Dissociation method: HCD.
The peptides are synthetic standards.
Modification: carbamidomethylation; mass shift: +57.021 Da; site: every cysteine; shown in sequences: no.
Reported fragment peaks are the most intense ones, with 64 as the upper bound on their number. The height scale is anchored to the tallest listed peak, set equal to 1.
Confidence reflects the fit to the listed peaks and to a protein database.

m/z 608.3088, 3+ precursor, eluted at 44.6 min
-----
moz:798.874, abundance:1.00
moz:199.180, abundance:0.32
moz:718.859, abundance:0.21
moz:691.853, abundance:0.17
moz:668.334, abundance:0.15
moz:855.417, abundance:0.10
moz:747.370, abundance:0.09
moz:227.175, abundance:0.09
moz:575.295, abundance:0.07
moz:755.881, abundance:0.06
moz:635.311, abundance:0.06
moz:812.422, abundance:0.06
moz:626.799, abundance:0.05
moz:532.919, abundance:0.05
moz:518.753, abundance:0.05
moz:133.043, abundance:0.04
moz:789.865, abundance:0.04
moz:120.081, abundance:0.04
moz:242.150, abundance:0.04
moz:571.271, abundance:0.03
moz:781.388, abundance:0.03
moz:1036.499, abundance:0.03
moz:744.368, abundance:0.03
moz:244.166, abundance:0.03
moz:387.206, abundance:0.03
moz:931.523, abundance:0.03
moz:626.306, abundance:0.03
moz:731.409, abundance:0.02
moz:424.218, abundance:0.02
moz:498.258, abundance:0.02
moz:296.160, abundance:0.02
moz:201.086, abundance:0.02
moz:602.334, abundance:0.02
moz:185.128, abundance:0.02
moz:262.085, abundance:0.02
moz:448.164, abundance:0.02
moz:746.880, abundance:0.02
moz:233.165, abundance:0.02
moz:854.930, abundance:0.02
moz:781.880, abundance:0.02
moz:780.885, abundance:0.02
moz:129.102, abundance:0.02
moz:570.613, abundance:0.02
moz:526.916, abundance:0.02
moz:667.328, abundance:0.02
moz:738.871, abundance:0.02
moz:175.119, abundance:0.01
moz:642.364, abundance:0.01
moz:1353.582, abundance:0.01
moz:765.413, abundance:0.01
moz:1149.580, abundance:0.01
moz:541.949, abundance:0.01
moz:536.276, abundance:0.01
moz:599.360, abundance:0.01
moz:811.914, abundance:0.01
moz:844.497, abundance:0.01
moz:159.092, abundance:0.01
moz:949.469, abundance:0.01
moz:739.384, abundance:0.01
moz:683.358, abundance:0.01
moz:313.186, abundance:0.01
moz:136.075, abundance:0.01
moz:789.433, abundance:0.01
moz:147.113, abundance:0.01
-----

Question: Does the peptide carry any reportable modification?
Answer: No reportable modification.

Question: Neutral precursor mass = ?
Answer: The value is 1821.905 Da, the product of (m/z − 1.00728) and 3.

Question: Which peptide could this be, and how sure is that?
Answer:
1. LICTWLSCFAGRNPK - confident

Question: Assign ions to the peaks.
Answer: y1 (147.11) | y2 (244.17) | y6 (642.36) | y7 (789.43) | y8 (949.47) | y9 (1036.50) | y9++ (518.75) | y10 (1149.58) | y10++ (575.30) | y11++ (668.33) | y12++ (718.86) | y13++ (798.87) | y13+++ (532.92) | y14++ (855.42) | y14+++ (570.61) | b2 (227.18) | b3 (387.21) | y1-H2O (129.10) | y13-H2O++ (789.87) | a2 (199.18) | internal CT (262.09) | internal CTW (448.16) | immonium F (120.08) | immonium C(cam) (133.04) | immonium W (159.09)